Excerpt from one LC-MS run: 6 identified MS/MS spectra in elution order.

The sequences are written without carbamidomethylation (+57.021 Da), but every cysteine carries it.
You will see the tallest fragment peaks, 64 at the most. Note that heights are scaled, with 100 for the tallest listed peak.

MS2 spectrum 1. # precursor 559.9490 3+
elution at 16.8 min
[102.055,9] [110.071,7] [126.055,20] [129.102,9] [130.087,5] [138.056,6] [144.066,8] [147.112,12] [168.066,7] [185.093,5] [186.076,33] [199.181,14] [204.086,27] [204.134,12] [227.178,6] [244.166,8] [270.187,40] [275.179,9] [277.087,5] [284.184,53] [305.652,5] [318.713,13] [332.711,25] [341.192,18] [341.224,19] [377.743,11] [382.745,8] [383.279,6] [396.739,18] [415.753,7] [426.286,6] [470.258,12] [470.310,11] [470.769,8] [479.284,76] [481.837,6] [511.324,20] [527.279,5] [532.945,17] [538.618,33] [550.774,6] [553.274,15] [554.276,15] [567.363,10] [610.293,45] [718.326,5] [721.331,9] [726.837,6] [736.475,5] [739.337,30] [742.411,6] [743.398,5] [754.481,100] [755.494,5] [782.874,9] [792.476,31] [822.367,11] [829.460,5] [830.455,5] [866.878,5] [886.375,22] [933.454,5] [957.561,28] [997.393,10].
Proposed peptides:
1. LLRSPPQM[+15.9949]EGPDHGK 0.99
Modifications: oxidation on M8 | Chemical formula: C71H116N22O23S | Observed mass: 1676.825 Da | Stretches of unproven order: P11-D12
Identified fragments:
[102.055,9] [imm E] [110.071,7] [imm H] [126.055,20] [unknown] [129.102,9] [y1-H2O] [130.087,5] [y1-NH3] [138.056,6] [unknown] [144.066,8] [unknown] [147.112,12] [y1] [168.066,7] [unknown] [185.093,5] [internal SP] [186.076,33] [unknown] [199.181,14] [a2] [204.086,27] [unknown] [204.134,12] [y2] [227.178,6] [b2] [244.166,8] [unknown] [270.187,40] [unknown] [275.179,9] [b5-H2O 2+] [277.087,5] [internal M[+15.9949]E] [284.184,53] [b5 2+] [305.652,5] [y6 2+] [318.713,13] [unknown] [332.711,25] [b6 2+] [341.192,18] [y3] [341.224,19] [unknown] [377.743,11] [unknown] [382.745,8] [unknown] [383.279,6] [b3] [396.739,18] [b7 2+] [415.753,7] [unknown] [426.286,6] [unknown] [470.258,12] [b8 2+] [470.310,11] [b4] [470.769,8] [unknown] [479.284,76] [unknown] [481.837,6] [unknown] [511.324,20] [unknown] [527.279,5] [unknown] [532.945,17] [unknown] [538.618,33] [precursor-CH4SO 3+] [550.774,6] [unknown] [553.274,15] [y5] [554.276,15] [precursor-NH3 3+] [567.363,10] [b5] [610.293,45] [y6] [718.326,5] [unknown] [721.331,9] [y7-H2O] [726.837,6] [unknown] [736.475,5] [unknown] [739.337,30] [y7] [742.411,6] [unknown] [743.398,5] [unknown] [754.481,100] [unknown] [755.494,5] [unknown] [782.874,9] [y14 2+] [792.476,31] [b7] [822.367,11] [unknown] [829.460,5] [unknown] [830.455,5] [unknown] [866.878,5] [unknown] [886.375,22] [y8] [933.454,5] [unknown] [957.561,28] [unknown] [997.393,10] [y9-NH3].

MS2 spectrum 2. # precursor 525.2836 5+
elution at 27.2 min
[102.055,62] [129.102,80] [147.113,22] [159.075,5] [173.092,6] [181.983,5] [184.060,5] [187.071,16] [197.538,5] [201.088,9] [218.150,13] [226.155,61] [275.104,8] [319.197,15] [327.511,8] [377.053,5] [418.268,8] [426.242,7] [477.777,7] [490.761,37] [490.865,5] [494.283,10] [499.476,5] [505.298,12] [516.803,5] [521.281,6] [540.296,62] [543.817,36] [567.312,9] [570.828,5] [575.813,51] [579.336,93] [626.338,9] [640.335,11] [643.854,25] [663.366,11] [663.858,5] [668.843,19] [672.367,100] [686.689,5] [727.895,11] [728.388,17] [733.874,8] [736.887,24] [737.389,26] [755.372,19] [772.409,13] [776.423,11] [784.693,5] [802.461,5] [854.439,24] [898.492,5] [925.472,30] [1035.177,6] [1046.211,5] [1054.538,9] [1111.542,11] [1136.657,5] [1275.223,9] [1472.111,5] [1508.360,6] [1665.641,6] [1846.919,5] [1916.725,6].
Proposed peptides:
1. PKPN[+0.9840]GRTVEVAEGEAVRTPQSVTAK 0.99
Modifications: deamidation on N4 | Chemical formula: C111H188N34O39 | Observed mass: 2621.382 Da | Stretches of unproven order: P1-K2, P3-V8, R17-Q20
Identified fragments:
[102.055,62] [imm E] [129.102,80] [y1-H2O] [147.113,22] [y1] [159.075,5] [internal EG-CO] [173.092,6] [internal TA] [181.983,5] [unknown] [184.060,5] [unknown] [187.071,16] [internal EG] [197.538,5] [unknown] [201.088,9] [internal AE] [218.150,13] [y2] [226.155,61] [b2] [275.104,8] [unknown] [319.197,15] [y3] [327.511,8] [b9 3+] [377.053,5] [unknown] [418.268,8] [y4] [426.242,7] [b8 2+] [477.777,7] [unknown] [490.761,37] [b9 2+] [490.865,5] [unknown] [494.283,10] [y9 2+] [499.476,5] [unknown] [505.298,12] [y5] [516.803,5] [unknown] [521.281,6] [unknown] [540.296,62] [b10 2+] [543.817,36] [y10 2+] [567.312,9] [unknown] [570.828,5] [y11-NH3 2+] [575.813,51] [b11 2+] [579.336,93] [y11 2+] [626.338,9] [unknown] [640.335,11] [b12 2+] [643.854,25] [y12 2+] [663.366,11] [y13-H2O 2+] [663.858,5] [y13-NH3 2+] [668.843,19] [b13 2+] [672.367,100] [y13 2+] [686.689,5] [unknown] [727.895,11] [unknown] [728.388,17] [unknown] [733.874,8] [unknown] [736.887,24] [y14 2+] [737.389,26] [y14 2+ iso1] [755.372,19] [unknown] [772.409,13] [y15 2+] [776.423,11] [unknown] [784.693,5] [unknown] [802.461,5] [unknown] [854.439,24] [unknown] [898.492,5] [unknown] [925.472,30] [unknown] [1035.177,6] [unknown] [1046.211,5] [unknown] [1054.538,9] [unknown] [1111.542,11] [unknown] [1136.657,5] [unknown] [1275.223,9] [unknown] [1472.111,5] [unknown] [1508.360,6] [unknown] [1665.641,6] [unknown] [1846.919,5] [unknown] [1916.725,6] [unknown].

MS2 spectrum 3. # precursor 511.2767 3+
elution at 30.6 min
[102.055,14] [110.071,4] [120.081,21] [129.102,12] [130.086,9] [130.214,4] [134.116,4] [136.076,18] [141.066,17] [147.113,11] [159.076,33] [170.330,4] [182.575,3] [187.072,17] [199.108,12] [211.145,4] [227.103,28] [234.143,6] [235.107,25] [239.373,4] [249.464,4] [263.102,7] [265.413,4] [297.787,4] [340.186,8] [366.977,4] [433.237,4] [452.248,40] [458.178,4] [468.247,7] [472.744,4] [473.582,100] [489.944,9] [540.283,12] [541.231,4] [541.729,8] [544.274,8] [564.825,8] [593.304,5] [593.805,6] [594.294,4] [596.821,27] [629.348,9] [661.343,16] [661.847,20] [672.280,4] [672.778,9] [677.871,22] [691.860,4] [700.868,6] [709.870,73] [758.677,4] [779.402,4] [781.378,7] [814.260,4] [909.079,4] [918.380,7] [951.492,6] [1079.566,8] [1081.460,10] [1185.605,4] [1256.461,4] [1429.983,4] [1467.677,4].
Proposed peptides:
1. IPEIQATM[+15.9949]RELSK 0.99
Modifications: oxidation on M8 | Chemical formula: C65H114N18O22S | Observed mass: 1530.808 Da | Stretches of unproven order: A6-T7, M8-E10
Identified fragments:
[102.055,14] [imm E] [110.071,4] [unknown] [120.081,21] [unknown] [129.102,12] [y1-H2O] [130.086,9] [y1-NH3] [130.214,4] [unknown] [134.116,4] [unknown] [136.076,18] [unknown] [141.066,17] [unknown] [147.113,11] [y1] [159.076,33] [unknown] [170.330,4] [unknown] [182.575,3] [unknown] [187.072,17] [unknown] [199.108,12] [unknown] [211.145,4] [b2] [227.103,28] [unknown] [234.143,6] [y2] [235.107,25] [unknown] [239.373,4] [unknown] [249.464,4] [unknown] [263.102,7] [unknown] [265.413,4] [unknown] [297.787,4] [unknown] [340.186,8] [b3] [366.977,4] [unknown] [433.237,4] [unknown] [452.248,40] [unknown] [458.178,4] [unknown] [468.247,7] [internal PEIQ] [472.744,4] [unknown] [473.582,100] [y12 3+] [489.944,9] [precursor-CH4SO 3+] [540.283,12] [y9 2+] [541.231,4] [unknown] [541.729,8] [unknown] [544.274,8] [unknown] [564.825,8] [y10-CH4SO 2+] [593.304,5] [b10 2+] [593.805,6] [b10 2+ iso1] [594.294,4] [unknown] [596.821,27] [y10 2+] [629.348,9] [y11-CH4SO 2+] [661.343,16] [y11 2+] [661.847,20] [y11 2+ iso1] [672.280,4] [unknown] [672.778,9] [unknown] [677.871,22] [y12-CH4SO 2+] [691.860,4] [unknown] [700.868,6] [y12-H2O 2+] [709.870,73] [y12 2+] [758.677,4] [unknown] [779.402,4] [y6] [781.378,7] [unknown] [814.260,4] [unknown] [909.079,4] [unknown] [918.380,7] [unknown] [951.492,6] [y8] [1079.566,8] [y9] [1081.460,10] [unknown] [1185.605,4] [b10] [1256.461,4] [unknown] [1429.983,4] [unknown] [1467.677,4] [unknown].

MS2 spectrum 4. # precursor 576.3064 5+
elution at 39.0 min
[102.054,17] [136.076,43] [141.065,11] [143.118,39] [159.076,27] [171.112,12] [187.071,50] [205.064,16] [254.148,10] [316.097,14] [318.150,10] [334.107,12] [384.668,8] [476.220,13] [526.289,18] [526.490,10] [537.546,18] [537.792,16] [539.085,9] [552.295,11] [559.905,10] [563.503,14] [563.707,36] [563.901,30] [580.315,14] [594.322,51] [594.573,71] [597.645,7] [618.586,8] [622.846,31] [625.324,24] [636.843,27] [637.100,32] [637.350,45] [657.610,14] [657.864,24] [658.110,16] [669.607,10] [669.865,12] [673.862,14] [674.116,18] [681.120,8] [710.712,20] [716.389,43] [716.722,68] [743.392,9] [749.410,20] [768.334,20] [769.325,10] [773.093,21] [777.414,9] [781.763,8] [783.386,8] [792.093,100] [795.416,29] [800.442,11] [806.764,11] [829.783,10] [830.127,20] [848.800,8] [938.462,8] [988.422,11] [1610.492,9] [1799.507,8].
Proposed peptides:
1. GEM[+15.9949]GLGAVPGRQAAFREGLEQAVRYAK 0.90
Modifications: oxidation on M3 | Chemical formula: C124H201N39O38S | Observed mass: 2876.496 Da | Stretches of unproven order: G1-E2, P9-K27
Identified fragments:
[102.054,17] [imm E] [136.076,43] [imm Y] [141.065,11] [unknown] [143.118,39] [unknown] [159.076,27] [a2] [171.112,12] [unknown] [187.071,50] [b2] [205.064,16] [unknown] [254.148,10] [internal VPG] [316.097,14] [b3-H2O] [318.150,10] [internal M[+15.9949]GL] [334.107,12] [b3] [384.668,8] [unknown] [476.220,13] [unknown] [526.289,18] [unknown] [526.490,10] [unknown] [537.546,18] [unknown] [537.792,16] [unknown] [539.085,9] [unknown] [552.295,11] [unknown] [559.905,10] [unknown] [563.503,14] [precursor-CH4SO 5+] [563.707,36] [precursor-CH4SO 5+ iso1] [563.901,30] [unknown] [580.315,14] [unknown] [594.322,51] [unknown] [594.573,71] [unknown] [597.645,7] [unknown] [618.586,8] [unknown] [622.846,31] [unknown] [625.324,24] [unknown] [636.843,27] [unknown] [637.100,32] [unknown] [637.350,45] [unknown] [657.610,14] [unknown] [657.864,24] [unknown] [658.110,16] [unknown] [669.607,10] [unknown] [669.865,12] [unknown] [673.862,14] [unknown] [674.116,18] [unknown] [681.120,8] [unknown] [710.712,20] [unknown] [716.389,43] [y19 3+] [716.722,68] [y19 3+ iso1] [743.392,9] [unknown] [749.410,20] [y20 3+] [768.334,20] [unknown] [769.325,10] [unknown] [773.093,21] [y21 3+] [777.414,9] [unknown] [781.763,8] [unknown] [783.386,8] [unknown] [792.093,100] [y22 3+] [795.416,29] [unknown] [800.442,11] [unknown] [806.764,11] [unknown] [829.783,10] [y23 3+] [830.127,20] [unknown] [848.800,8] [y24 3+] [938.462,8] [unknown] [988.422,11] [unknown] [1610.492,9] [unknown] [1799.507,8] [unknown].

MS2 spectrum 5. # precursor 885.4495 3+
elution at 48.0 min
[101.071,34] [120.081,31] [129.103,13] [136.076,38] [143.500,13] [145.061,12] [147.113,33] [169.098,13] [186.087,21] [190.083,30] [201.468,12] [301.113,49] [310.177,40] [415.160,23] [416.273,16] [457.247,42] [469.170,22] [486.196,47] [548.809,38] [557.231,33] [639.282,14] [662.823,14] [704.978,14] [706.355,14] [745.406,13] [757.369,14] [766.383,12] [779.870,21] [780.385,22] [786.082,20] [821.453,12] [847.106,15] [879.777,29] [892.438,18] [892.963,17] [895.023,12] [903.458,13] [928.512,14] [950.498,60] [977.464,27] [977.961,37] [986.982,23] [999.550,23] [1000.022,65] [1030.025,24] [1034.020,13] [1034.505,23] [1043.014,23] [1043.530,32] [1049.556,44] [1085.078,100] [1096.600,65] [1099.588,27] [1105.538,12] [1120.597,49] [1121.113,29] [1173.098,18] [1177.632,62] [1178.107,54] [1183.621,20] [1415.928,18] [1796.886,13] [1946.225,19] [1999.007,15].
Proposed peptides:
1. N[+0.9840]GQNAAVVHRFESFPAGSTLIFYK 0.95
Modifications: deamidation on N1 | Chemical formula: C122H180N32O35 | Observed mass: 2653.327 Da | Stretches of unproven order: G2-Q3, R10-E12, S13-F14, G17-L20
Identified fragments:
[101.071,34] [imm Q] [120.081,31] [imm F] [129.103,13] [y1-H2O] [136.076,38] [imm Y] [143.500,13] [unknown] [145.061,12] [a2] [147.113,33] [y1] [169.098,13] [internal PA] [186.087,21] [internal GQ] [190.083,30] [unknown] [201.468,12] [unknown] [301.113,49] [b3] [310.177,40] [y2] [415.160,23] [b4] [416.273,16] [unknown] [457.247,42] [y3] [469.170,22] [b5-NH3] [486.196,47] [b5] [548.809,38] [y10 2+] [557.231,33] [b6] [639.282,14] [b7-NH3] [662.823,14] [b12 2+] [704.978,14] [unknown] [706.355,14] [unknown] [745.406,13] [unknown] [757.369,14] [unknown] [766.383,12] [unknown] [779.870,21] [b14 2+] [780.385,22] [unknown] [786.082,20] [unknown] [821.453,12] [unknown] [847.106,15] [y23 3+] [879.777,29] [precursor-NH3 3+] [892.438,18] [b9] [892.963,17] [unknown] [895.023,12] [unknown] [903.458,13] [unknown] [928.512,14] [y8] [950.498,60] [y16 2+] [977.464,27] [b19-H2O 2+] [977.961,37] [b19-NH3 2+] [986.982,23] [unknown] [999.550,23] [y9] [1000.022,65] [y17 2+] [1030.025,24] [unknown] [1034.020,13] [b20-H2O 2+] [1034.505,23] [b20-NH3 2+] [1043.014,23] [b20 2+] [1043.530,32] [unknown] [1049.556,44] [y18 2+] [1085.078,100] [y19 2+] [1096.600,65] [y10] [1099.588,27] [unknown] [1105.538,12] [unknown] [1120.597,49] [y20 2+] [1121.113,29] [unknown] [1173.098,18] [b22 2+] [1177.632,62] [y21 2+] [1178.107,54] [unknown] [1183.621,20] [unknown] [1415.928,18] [unknown] [1796.886,13] [unknown] [1946.225,19] [unknown] [1999.007,15] [y17].

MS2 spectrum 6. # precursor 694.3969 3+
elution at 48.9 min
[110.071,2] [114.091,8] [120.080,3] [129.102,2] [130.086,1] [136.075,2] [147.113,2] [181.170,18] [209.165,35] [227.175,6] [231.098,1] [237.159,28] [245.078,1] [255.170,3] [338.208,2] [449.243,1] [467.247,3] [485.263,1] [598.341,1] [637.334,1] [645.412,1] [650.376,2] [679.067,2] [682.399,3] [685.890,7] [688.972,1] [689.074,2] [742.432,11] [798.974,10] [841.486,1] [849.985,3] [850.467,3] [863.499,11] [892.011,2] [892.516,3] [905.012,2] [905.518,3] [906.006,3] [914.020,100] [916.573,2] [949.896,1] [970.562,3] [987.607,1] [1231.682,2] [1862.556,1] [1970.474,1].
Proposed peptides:
1. [+42.0106]-VLTEIIASRTPEELRAIK 0.90
Modifications: acetylation on the N-terminus | Chemical formula: C92H161N25O29 | Observed mass: 2080.169 Da | Stretches of unproven order: S8-I17
Identified fragments:
[110.071,2] [unknown] [114.091,8] [a1] [120.080,3] [unknown] [129.102,2] [y1-H2O] [130.086,1] [y1-NH3] [136.075,2] [unknown] [147.113,2] [y1] [181.170,18] [unknown] [209.165,35] [unknown] [227.175,6] [a2] [231.098,1] [internal TE] [237.159,28] [b2-H2O] [245.078,1] [unknown] [255.170,3] [b2] [338.208,2] [b3-H2O] [449.243,1] [unknown] [467.247,3] [b4-H2O] [485.263,1] [b4] [598.341,1] [b5] [637.334,1] [unknown] [645.412,1] [unknown] [650.376,2] [y11 2+] [679.067,2] [unknown] [682.399,3] [unknown] [685.890,7] [y12 2+] [688.972,1] [unknown] [689.074,2] [unknown] [742.432,11] [y13 2+] [798.974,10] [y14 2+] [841.486,1] [unknown] [849.985,3] [unknown] [850.467,3] [unknown] [863.499,11] [y15 2+] [892.011,2] [unknown] [892.516,3] [unknown] [905.012,2] [y16-H2O 2+] [905.518,3] [y16-H2O 2+ iso1] [906.006,3] [unknown] [914.020,100] [y16 2+] [916.573,2] [unknown] [949.896,1] [unknown] [970.562,3] [y17 2+] [987.607,1] [unknown] [1231.682,2] [unknown] [1862.556,1] [unknown] [1970.474,1] [unknown].

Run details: The sample was taken from Homo sapiens. The proteins were cleaved with trypsin. The fragmentation method was HCD.